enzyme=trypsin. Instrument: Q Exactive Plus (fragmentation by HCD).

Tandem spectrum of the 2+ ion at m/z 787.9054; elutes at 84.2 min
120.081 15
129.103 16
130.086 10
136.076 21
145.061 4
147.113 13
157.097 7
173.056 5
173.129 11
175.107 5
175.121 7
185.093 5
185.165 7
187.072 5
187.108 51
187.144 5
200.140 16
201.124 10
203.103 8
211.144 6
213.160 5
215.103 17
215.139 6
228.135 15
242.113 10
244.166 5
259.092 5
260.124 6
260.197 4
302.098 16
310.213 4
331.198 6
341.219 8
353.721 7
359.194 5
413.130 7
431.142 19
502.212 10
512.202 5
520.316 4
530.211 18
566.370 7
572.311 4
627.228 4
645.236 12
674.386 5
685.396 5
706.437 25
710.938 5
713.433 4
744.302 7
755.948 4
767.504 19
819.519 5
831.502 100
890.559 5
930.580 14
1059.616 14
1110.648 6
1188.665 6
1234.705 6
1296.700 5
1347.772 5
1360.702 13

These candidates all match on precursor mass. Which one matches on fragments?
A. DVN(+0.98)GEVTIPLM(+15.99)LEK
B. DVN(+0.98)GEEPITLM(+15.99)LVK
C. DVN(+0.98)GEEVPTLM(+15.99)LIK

Chosen: C (DVN(+0.98)GEEVPTLM(+15.99)LIK).

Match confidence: almost certain
Peaks accounted for:
y1 147.11
y2 260.20
y4 520.32
y7 831.50
y8 930.58
y9 1059.62
y10 1188.67
y12 1360.70
b2 215.10
b6 645.24
b7 744.30
y1-H2O 129.10
y1-NH3 130.09
y7-CH4SO 767.50
y12-CH4SO 1296.70
b6-H2O 627.23
a2 187.11
internal N(+0.98)GE 302.10
internal N(+0.98)GEE 431.14
internal PTLM(+15.99)L 572.31
internal PTLM(+15.99)LI 685.40